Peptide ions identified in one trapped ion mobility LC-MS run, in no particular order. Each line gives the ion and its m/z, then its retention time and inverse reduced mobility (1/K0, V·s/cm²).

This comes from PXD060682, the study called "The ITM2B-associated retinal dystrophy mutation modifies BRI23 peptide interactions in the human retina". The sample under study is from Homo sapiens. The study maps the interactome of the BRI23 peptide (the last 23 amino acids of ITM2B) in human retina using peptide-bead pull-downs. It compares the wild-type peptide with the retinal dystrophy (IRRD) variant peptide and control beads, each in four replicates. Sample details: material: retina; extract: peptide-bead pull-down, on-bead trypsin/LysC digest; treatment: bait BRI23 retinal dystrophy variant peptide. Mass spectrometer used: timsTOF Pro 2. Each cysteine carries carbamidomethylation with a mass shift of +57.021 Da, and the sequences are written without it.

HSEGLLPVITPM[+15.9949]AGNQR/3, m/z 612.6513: 32.0 min, 1/K0 0.922
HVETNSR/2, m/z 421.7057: 22.9 min, 1/K0 0.764
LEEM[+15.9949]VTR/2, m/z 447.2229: 11.3 min, 1/K0 0.790
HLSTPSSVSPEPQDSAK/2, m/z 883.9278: 11.3 min, 1/K0 1.106
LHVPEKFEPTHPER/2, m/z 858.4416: 14.4 min, 1/K0 1.118
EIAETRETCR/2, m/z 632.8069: 17.7 min, 1/K0 0.930
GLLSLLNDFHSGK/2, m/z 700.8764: 40.0 min, 1/K0 1.066
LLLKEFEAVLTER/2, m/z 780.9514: 40.4 min, 1/K0 1.095
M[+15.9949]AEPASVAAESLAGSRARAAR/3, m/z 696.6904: 38.3 min, 1/K0 0.982
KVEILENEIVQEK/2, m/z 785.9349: 23.1 min, 1/K0 1.065
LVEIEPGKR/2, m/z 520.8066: 11.9 min, 1/K0 0.898
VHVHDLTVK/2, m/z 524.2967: 9.6 min, 1/K0 0.872
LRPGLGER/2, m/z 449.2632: 8.4 min, 1/K0 0.807
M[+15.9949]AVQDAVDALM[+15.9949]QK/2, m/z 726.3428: 37.0 min, 1/K0 0.994
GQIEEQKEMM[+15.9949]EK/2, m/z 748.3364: 10.4 min, 1/K0 1.050
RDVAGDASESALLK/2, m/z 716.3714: 15.8 min, 1/K0 1.006
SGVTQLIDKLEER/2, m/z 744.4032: 35.1 min, 1/K0 1.069
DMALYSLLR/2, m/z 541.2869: 39.1 min, 1/K0 0.891
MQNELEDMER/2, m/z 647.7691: 18.4 min, 1/K0 0.955
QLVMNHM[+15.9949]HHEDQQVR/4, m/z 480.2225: 8.4 min, 1/K0 0.801
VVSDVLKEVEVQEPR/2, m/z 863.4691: 29.4 min, 1/K0 1.140
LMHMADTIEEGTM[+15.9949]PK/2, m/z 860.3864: 23.3 min, 1/K0 1.101
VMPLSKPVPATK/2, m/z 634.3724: 13.9 min, 1/K0 0.969
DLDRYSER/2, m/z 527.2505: 8.4 min, 1/K0 0.868
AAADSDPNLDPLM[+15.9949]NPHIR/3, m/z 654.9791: 28.8 min, 1/K0 0.907
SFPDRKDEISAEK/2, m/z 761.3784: 9.9 min, 1/K0 1.012
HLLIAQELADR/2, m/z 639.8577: 25.9 min, 1/K0 0.967
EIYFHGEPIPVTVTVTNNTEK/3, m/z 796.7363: 33.4 min, 1/K0 1.083
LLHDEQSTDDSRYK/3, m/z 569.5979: 7.5 min, 1/K0 0.858
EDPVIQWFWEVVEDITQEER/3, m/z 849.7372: 42.7 min, 1/K0 1.024
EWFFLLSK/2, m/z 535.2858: 42.1 min, 1/K0 0.889
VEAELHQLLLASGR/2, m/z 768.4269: 30.7 min, 1/K0 1.070
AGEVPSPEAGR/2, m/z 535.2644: 9.6 min, 1/K0 0.840
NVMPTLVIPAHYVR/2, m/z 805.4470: 33.0 min, 1/K0 1.126
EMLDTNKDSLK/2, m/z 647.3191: 11.7 min, 1/K0 0.979
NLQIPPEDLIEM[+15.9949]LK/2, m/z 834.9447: 40.6 min, 1/K0 1.120
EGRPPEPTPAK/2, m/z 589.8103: 6.4 min, 1/K0 0.868
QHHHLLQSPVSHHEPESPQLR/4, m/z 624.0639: 10.4 min, 1/K0 0.904
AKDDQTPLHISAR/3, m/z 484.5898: 12.0 min, 1/K0 0.804
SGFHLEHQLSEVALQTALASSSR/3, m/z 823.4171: 36.2 min, 1/K0 1.095
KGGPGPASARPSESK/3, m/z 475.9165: 4.9 min, 1/K0 0.782